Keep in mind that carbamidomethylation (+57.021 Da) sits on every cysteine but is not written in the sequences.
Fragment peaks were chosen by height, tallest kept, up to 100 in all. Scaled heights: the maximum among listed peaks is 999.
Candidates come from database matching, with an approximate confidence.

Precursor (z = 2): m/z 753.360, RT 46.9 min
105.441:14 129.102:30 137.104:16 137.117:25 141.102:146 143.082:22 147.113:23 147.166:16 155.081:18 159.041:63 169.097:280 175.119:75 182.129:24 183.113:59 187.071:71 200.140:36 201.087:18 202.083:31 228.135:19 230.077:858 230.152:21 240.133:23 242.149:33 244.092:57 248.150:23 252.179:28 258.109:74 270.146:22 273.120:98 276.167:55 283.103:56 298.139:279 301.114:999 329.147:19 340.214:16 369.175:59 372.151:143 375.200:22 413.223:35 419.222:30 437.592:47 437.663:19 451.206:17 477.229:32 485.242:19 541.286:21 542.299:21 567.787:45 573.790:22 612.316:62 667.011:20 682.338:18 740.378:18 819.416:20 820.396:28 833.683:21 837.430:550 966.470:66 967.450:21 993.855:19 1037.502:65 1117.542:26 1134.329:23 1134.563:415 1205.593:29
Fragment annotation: 301.114 [b3]; 230.077 [b2]; 837.430 [y7]; 1134.563 [y10]; 169.097 [int. AP]; 298.139 [int. PAE]; 141.102 [int. AP-CO]; 372.151 [b4]; 273.120 [a3]; 175.119 [y1]; 966.470 [y8]; 1037.502 [y9]; 159.041 [b1]; 612.316 [y5]; 369.175 [int. APAE]; 283.103 [b3-H2O]; 276.167 [y2]; 567.787 [y10(2+)]; 413.223 [y3]; 202.083 [a2]; 419.222 [y7(2+)]; 1205.593 [y11]; 820.396 [y7-NH3]; 1117.542 [y10-NH3]; 240.133 [int. AAP]; 143.082 [int. AA]; 541.286 [y4]; 819.416 [y7-H2O]; 201.087 [int. AE]; 740.378 [y6]
Rank 1: [Carbamyl]-DAAAPAEPQAQHTR
Reliability: confident
Chemical formula: C61H96N22O23
Calculated monoisotopic mass: 1504.7019 Da
Matched intensity: 83%
Backbone bonds with an ion: 13 of 13
Measured neutral mass: 1504.705 Da
Order taken from the database: none

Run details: Sampled organism(s): Homo sapiens. Sample conditions: material: eutopic endometrial stromal cells; method: SILAC spike-in standard, Q Exactive LC-MS/MS. Protein digestion was performed with trypsin. Tandem mass spectra were obtained by HCD.